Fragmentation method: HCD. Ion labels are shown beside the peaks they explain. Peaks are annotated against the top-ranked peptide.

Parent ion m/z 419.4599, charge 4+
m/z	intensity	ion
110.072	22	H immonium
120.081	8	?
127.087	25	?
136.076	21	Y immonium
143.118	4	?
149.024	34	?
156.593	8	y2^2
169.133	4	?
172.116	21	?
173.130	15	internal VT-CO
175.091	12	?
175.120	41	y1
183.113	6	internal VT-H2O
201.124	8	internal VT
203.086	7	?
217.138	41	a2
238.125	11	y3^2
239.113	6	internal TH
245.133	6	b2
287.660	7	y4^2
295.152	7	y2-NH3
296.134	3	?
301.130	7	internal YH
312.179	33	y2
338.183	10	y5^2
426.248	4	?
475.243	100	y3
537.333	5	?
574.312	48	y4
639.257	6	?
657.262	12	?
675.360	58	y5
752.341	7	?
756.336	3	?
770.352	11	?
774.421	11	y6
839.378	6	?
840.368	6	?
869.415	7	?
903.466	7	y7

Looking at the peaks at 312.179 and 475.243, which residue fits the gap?
Peak-to-peak difference 163.064; matches tyrosine (Y), residue mass 163.063.

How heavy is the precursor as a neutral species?
1673.810 Da, from (m/z − 1.00728) × 4.

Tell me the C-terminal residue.
R, arginine.

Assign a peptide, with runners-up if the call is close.
  MLGTHTMEVTVYHR: secure, 99%

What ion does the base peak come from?
The peak at m/z 475.243 comes from y3, that is, the last 3 residues (YHR), charge 1+.

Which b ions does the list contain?
b2.

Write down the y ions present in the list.
y1, y2, y3, y4, y5, y6 and y7.